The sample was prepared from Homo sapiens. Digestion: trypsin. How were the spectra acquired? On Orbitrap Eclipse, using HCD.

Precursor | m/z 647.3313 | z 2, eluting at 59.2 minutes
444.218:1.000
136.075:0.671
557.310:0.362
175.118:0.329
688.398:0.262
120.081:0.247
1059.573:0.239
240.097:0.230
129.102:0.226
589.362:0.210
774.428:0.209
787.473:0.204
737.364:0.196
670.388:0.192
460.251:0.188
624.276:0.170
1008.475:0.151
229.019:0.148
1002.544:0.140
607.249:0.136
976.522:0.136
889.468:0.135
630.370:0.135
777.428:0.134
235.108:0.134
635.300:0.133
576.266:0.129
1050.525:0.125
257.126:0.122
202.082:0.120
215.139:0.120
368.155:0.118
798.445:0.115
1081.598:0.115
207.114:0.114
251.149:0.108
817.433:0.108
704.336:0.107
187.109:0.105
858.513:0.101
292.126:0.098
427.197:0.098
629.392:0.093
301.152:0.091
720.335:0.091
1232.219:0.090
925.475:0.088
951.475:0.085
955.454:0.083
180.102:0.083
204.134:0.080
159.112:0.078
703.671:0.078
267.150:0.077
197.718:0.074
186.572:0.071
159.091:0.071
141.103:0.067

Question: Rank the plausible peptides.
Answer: (-17.03)-QQQQQLLPGDR
How sure: almost certain, 99%

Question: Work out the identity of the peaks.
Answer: 175.12 is y1+ | 240.10 is b2+ | 368.16 is b3+ | 427.20 is y4-NH3+ | 444.22 is y4+ | 557.31 is y5+ | 607.25 is b5-NH3+ | 624.28 is b5+ | 670.39 is y6+ | 720.34 is b6-NH3+ | 737.36 is b6+ | 798.45 is y7+

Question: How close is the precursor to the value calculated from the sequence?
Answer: m/z calculated: 647.3309. Resulting error: +0.6 ppm.